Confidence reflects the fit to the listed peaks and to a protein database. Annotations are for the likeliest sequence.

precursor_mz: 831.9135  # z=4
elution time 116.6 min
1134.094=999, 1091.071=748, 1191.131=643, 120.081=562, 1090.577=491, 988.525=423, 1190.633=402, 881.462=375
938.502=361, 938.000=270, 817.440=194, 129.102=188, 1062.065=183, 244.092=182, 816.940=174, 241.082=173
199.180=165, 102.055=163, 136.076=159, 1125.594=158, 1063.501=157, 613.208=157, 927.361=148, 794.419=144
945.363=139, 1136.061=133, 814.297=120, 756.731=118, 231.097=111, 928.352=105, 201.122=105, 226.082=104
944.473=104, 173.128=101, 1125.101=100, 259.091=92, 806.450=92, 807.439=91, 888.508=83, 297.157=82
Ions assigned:
- y8, 888.508
- y14^2+, 816.940
- y15^2+ +E, 881.462
- y16^2+ +L, 938.000
- y17^2+ +T, 988.525
- y18^2+ +F, 1062.065
- y19^2+ +G, 1090.577
- y20^2+ +S, 1134.094
- y21^2+ +L, 1190.633
- b2 +EE, 259.091
- b9, 945.363
- y1-H2O, 129.102
- y2-NH3, 201.122
- y20-H2O^2+, 1125.101
- y20-NH3^2+, 1125.594
- b2-H2O, 241.082
- b5-H2O, 613.208
- b8-H2O, 814.297
- b9-H2O, 927.361
- b9-NH3, 928.352
- a1, 102.055
- a2, 231.097
- int(EN-H2O), 226.082
- int(EN), 244.092
- imm F, 120.081
- y14^2+ isotope, 817.440
- y16^2+ isotope, 938.502
- y19^2+ isotope, 1091.071
- y21^2+ isotope, 1191.131
Possible peptides: {"EEENEGGSILSGFTLEFLEHAFSVDKQIAK": "90%"}
Elemental formula: C148H226N36O51 | Calculated monoisotopic mass: 3323.6198 Da | Matched intensity: 86% | Bond coverage: 10 of 29 | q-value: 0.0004 | Precursor neutral mass: 3323.625 Da

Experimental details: Experimental condition: material: tempeh; extract: SDS lysate, S-Trap tryptic peptides. Peptides were produced with trypsin as the protease. Spectra were acquired by HCD fragmentation; the instrument was Orbitrap Exploris 480.